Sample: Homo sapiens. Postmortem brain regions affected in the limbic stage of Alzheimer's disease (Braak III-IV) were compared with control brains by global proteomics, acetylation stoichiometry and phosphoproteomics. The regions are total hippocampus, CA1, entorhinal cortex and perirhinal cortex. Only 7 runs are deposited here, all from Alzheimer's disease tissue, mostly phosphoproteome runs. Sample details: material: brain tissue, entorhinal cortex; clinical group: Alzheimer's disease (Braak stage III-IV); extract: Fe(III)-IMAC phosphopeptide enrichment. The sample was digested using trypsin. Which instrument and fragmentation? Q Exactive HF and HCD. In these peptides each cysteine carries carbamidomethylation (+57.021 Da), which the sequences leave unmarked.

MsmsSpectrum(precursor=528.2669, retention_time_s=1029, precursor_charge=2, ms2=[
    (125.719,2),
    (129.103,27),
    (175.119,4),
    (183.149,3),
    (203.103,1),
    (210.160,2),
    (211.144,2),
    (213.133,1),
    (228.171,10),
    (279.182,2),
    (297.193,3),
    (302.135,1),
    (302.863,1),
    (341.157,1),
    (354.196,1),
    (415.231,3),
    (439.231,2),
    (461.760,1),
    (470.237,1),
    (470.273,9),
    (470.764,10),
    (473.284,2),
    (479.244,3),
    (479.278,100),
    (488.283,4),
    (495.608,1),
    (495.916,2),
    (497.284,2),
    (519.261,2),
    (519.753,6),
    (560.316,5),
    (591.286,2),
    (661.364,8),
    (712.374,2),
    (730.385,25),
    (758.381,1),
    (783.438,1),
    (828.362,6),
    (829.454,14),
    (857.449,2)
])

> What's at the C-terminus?
The residue is arginine (R).

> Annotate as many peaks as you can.
- y1, 175.119
- b2-H2O, 210.160
- b2-NH3, 211.144
- b2, 228.171
- b3-H3PO4, 297.193
- y8-H3PO4++, 415.231
- y4, 473.284
- parent-H3PO4++, 479.278
- parent-H2O++, 519.261
- parent-NH3++, 519.753
- y5, 560.316
- y6, 661.364
- y7-H3PO4, 730.385
- b8-H3PO4, 783.438
- y7, 828.362
- y8-H3PO4, 829.454

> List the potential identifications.
#1 KVS(+79.97)TSGQIR [99%]